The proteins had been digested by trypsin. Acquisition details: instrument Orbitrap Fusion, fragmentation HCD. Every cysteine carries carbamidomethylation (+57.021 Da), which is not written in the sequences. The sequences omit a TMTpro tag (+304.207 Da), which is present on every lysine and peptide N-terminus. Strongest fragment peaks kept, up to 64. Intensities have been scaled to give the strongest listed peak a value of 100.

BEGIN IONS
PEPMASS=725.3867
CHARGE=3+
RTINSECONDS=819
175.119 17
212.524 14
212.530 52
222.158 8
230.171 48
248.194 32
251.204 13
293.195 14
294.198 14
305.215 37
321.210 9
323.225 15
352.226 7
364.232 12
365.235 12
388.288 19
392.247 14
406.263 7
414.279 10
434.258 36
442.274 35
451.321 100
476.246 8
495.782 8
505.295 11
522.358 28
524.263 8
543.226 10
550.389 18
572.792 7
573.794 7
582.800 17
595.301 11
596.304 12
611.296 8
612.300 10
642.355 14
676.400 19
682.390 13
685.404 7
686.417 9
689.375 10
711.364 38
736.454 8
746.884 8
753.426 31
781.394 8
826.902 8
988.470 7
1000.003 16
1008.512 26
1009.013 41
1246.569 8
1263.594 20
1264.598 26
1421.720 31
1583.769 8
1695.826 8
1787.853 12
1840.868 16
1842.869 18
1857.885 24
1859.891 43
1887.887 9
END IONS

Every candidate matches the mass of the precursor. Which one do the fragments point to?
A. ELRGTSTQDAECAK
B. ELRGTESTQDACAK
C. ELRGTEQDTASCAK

B: ELRGTESTQDACAK. Matched b and y ion counts: 7 for A, 11 for B and 8 for C.

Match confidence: very high, 99%
Fragment ions:
ion	m/z
y(1) +K	451.321
y(2) +A	522.358
y(3) +C	682.390
y(4) +A	753.426
b(1) +E	434.258
b(3)(2+) +LR	352.226
b(6)(2+) +GTE	495.782
b(10)	1421.720
b(10)(2+)	711.364
b(11)(2+) +A	746.884
b(12)(2+) +C	826.902
b(3)-17	686.417
a(1)	406.263
intact tag	305.215